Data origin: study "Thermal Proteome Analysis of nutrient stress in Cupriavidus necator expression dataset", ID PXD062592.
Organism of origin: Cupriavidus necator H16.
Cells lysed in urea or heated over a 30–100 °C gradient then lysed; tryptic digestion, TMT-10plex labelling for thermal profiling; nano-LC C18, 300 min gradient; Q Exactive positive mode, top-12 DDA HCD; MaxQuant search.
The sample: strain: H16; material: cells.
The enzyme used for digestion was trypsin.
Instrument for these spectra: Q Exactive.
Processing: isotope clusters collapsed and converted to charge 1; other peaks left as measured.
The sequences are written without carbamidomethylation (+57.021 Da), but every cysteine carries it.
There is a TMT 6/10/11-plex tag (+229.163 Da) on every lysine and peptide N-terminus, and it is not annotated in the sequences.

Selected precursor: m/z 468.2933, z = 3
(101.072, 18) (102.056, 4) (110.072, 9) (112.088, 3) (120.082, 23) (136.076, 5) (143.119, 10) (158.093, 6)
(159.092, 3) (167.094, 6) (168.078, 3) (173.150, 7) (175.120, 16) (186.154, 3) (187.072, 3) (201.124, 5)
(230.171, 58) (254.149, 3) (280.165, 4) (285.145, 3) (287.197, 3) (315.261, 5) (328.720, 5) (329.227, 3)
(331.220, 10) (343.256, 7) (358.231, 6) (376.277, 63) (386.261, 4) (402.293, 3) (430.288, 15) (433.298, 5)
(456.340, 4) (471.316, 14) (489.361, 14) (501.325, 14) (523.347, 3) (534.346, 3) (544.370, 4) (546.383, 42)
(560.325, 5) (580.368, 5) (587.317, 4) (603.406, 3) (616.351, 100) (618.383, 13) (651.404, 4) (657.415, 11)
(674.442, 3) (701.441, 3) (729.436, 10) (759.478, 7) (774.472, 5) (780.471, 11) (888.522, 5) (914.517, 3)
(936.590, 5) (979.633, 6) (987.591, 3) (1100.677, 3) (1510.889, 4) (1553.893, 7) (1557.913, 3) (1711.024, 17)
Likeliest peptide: TVADLQGLK (almost certain, 99%)
Mods: only the fixed ones
Molecular formula: C57[13C]8H113N13[15N]2O18
Monoisotopic mass: 1401.8597 Da
Intensity explained: 56%
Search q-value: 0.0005
From protein: ABC transporter substrate-binding protein (H16_A3688, Q0K5H6)
Taxon: Cupriavidus necator
Observed mass: 1401.858 Da
Order not fixed by the main ion series: none
Peak assignments: 376.277 [y1]; 489.361 [y2]; 546.383 [y3]; 674.442 [y4]; 331.220 [b1]; 430.288 [b2]; 501.325 [b3]; 616.351 [b4]; 729.436 [b5]; 914.517 [b7]; 657.415 [y4-NH3]; 402.293 [a2]; 701.441 [a5]; 187.072 [internal AD]; 101.072 [immonium Q]; 230.171 [tag ion]